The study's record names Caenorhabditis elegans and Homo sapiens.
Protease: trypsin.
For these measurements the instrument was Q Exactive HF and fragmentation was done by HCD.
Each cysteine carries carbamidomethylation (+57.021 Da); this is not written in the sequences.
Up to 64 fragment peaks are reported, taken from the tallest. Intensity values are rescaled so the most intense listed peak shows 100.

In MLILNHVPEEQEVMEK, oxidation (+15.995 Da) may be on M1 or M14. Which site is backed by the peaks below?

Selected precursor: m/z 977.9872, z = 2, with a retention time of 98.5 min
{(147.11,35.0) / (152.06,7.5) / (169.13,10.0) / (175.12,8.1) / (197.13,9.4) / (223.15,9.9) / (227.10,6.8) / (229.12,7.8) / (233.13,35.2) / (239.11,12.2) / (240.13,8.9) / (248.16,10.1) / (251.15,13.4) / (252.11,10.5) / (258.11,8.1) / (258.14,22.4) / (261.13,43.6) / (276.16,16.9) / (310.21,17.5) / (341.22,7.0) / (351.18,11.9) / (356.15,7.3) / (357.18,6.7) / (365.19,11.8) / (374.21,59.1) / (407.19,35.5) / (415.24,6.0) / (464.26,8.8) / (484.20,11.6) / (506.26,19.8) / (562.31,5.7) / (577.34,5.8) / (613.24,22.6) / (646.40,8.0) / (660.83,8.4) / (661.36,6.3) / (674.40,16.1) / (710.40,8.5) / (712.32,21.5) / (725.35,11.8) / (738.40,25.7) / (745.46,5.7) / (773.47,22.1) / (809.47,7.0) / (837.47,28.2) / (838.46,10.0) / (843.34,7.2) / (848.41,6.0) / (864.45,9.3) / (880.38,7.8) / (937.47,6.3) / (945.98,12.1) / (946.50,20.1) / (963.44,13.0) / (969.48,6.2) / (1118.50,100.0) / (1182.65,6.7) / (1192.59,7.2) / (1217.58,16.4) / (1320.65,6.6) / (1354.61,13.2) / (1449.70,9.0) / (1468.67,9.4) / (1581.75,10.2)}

The modified site is M1, giving M[Oxidation]LILNHVPEEQEVMEK. b_2 at 261.13, b_3 at 374.21 and y_9 at 1118.50 can be explained by M1 but not by M14.

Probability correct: 99%
Fragment ions: 1118.50 = y_9, 374.21 = b_3, 261.13 = b_2, 407.19 = y_3, 233.13 = a_2, 147.11 = y_1, 837.47 = b_7, 738.40 = b_6, 613.24 = int. PEEQE, 258.14 = y_2-H2O, 773.47 = b_7-CH4SO, 712.32 = int. PEEQEV, 506.26 = y_4, 310.21 = b_3-CH4SO, 276.16 = y_2, 1217.58 = y_10, 674.40 = b_6-CH4SO, 945.98 = prec-CH4SO++, 351.18 = int. NHV, 365.19 = int. LNH, 725.35 = b_12++, 484.20 = int. PEEQ, 252.11 = int. NH, 1581.75 = y_13, 197.13 = b_2-CH4SO, 1468.67 = y_12, 1449.70 = b_12, 464.26 = int. LNHV, 710.40 = a_6, 660.83 = b_11++, 229.12 = int. EV, 356.15 = int. PEE, 1192.59 = b_10, 341.22 = int. ILN, 809.47 = a_7, 227.10 = int. PE, 357.18 = int. QEV, 1320.65 = b_11, 969.48 = prec-NH3++